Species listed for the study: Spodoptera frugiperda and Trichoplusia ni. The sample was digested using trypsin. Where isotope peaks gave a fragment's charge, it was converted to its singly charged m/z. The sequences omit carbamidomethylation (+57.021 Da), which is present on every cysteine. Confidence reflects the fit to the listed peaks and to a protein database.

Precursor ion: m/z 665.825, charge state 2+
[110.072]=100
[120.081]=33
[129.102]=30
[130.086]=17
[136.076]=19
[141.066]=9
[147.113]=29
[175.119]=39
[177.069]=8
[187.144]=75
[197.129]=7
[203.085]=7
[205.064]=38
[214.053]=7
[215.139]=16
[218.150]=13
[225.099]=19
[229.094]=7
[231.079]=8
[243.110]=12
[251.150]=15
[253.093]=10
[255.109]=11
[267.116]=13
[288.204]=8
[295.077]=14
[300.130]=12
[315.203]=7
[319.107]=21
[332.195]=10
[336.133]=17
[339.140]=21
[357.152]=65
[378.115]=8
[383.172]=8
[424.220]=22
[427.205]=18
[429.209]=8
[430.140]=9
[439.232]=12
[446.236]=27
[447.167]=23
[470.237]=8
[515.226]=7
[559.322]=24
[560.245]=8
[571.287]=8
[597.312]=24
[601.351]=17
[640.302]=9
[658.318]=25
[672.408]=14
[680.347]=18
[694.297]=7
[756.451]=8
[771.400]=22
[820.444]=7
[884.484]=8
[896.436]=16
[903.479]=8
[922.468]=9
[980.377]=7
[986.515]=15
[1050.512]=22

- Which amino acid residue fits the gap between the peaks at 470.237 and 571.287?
  The distance between the peaks is 101.050, which fits the residue mass of threonine (T), 101.048.

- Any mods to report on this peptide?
  Yes. Mods: oxidation on M1.

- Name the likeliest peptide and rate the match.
  M[Oxidation]GNQIISTIHSN (prob. 99%)

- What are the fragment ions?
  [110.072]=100 imm. H
[120.081]=33 unknown
[129.102]=30 unknown
[130.086]=17 unknown
[136.076]=19 unknown
[141.066]=9 b2-CH4SO
[147.113]=29 unknown
[175.119]=39 unknown
[177.069]=8 a2
[187.144]=75 unknown
[197.129]=7 unknown
[203.085]=7 unknown
[205.064]=38 b2
[214.053]=7 unknown
[215.139]=16 unknown
[218.150]=13 unknown
[225.099]=19 unknown
[229.094]=7 unknown
[231.079]=8 unknown
[243.110]=12 unknown
[251.150]=15 unknown
[253.093]=10 unknown
[255.109]=11 b3-CH4SO
[267.116]=13 unknown
[288.204]=8 unknown
[295.077]=14 unknown
[300.130]=12 internal GNQ
[315.203]=7 unknown
[319.107]=21 b3
[332.195]=10 unknown
[336.133]=17 unknown
[339.140]=21 y3-H2O
[357.152]=65 y3
[378.115]=8 unknown
[383.172]=8 unknown
[424.220]=22 unknown
[427.205]=18 unknown
[429.209]=8 unknown
[430.140]=9 b4-NH3
[439.232]=12 internal STIH
[446.236]=27 unknown
[447.167]=23 b4
[470.237]=8 y4
[515.226]=7 unknown
[559.322]=24 unknown
[560.245]=8 b5
[571.287]=8 y5
[597.312]=24 unknown
[601.351]=17 unknown
[640.302]=9 y6-H2O
[658.318]=25 y6
[672.408]=14 unknown
[680.347]=18 unknown
[694.297]=7 unknown
[756.451]=8 unknown
[771.400]=22 y7
[820.444]=7 unknown
[884.484]=8 y8
[896.436]=16 unknown
[903.479]=8 unknown
[922.468]=9 unknown
[980.377]=7 unknown
[986.515]=15 unknown
[1050.512]=22 unknown

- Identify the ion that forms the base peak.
  The peak at m/z 110.072 is the ion imm. H, which here means the immonium ion of histidine.